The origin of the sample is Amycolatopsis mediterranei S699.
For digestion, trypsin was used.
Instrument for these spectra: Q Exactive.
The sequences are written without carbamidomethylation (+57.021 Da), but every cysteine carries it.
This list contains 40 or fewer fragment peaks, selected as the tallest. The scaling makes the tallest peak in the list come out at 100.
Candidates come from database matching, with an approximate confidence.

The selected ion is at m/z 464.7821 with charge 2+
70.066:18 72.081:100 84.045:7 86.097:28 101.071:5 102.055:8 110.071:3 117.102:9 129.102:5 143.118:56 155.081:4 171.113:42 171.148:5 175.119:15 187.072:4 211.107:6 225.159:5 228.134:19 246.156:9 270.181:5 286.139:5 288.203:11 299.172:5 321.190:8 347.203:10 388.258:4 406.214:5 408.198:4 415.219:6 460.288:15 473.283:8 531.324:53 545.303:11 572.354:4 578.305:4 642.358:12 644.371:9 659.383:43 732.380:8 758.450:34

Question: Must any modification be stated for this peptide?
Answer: None to report.

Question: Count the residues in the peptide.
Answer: 9 residues long.

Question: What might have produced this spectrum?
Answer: AVVQALTAR
Estimated probability: 99%
Next best: n/a

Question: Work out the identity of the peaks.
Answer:
72.08	immonium V
143.12	a2
531.32	y5
659.38	y6
171.11	b2
758.45	y7
86.10	immonium L/I
228.13	internal-VQ
175.12	y1
460.29	y4
642.36	y6-17
347.20	y3
246.16	y2
321.19	y6-18^2
84.05	immonium Q-17
101.07	immonium Q
270.18	b3
299.17	internal-VQA

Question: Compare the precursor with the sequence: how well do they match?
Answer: The mass error is -0.6 ppm, as the calculated m/z is 464.7824.